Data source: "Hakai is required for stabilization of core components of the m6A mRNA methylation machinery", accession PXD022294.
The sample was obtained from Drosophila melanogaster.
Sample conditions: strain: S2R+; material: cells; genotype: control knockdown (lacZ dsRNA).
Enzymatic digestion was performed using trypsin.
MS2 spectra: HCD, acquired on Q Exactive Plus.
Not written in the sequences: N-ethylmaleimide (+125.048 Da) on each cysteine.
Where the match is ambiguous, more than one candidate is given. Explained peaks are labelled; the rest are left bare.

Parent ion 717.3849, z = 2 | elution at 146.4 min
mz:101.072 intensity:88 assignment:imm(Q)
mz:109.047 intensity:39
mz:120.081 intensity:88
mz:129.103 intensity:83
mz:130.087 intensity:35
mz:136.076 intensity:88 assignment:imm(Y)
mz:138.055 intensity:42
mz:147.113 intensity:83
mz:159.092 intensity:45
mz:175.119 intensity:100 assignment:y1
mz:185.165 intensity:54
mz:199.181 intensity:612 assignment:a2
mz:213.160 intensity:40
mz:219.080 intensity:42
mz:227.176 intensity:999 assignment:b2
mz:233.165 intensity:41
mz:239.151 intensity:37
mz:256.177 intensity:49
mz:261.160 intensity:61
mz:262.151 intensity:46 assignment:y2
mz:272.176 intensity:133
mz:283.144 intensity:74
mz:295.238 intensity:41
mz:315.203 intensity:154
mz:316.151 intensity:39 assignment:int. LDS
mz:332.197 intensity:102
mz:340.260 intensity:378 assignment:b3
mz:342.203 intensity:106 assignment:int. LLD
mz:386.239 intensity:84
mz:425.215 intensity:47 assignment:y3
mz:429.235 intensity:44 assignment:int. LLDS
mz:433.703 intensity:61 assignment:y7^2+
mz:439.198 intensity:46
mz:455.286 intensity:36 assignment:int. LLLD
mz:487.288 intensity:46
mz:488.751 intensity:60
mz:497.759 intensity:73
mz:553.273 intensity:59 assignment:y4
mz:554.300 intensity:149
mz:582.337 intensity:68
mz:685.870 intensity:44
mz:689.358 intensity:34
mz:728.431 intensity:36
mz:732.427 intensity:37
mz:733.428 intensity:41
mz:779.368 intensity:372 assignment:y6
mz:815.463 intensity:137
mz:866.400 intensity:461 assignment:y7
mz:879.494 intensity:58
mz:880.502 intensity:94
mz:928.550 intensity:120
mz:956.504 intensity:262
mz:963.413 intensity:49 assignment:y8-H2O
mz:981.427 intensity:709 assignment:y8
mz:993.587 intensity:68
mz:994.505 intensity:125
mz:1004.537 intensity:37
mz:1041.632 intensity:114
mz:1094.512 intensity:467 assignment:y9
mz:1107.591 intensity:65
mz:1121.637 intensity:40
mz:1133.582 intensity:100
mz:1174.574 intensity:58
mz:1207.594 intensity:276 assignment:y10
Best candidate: LLLLDSPEQYSR
Match probability: 99%
Mods: none
Molecular formula: C64H104N16O21
Theoretical neutral mass: 1432.7562 Da
Error: -0.7 ppm
Share of listed intensity explained: 61%
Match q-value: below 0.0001
Observed mass: 1432.755 Da
Residues whose order the peaks leave open: P7-E8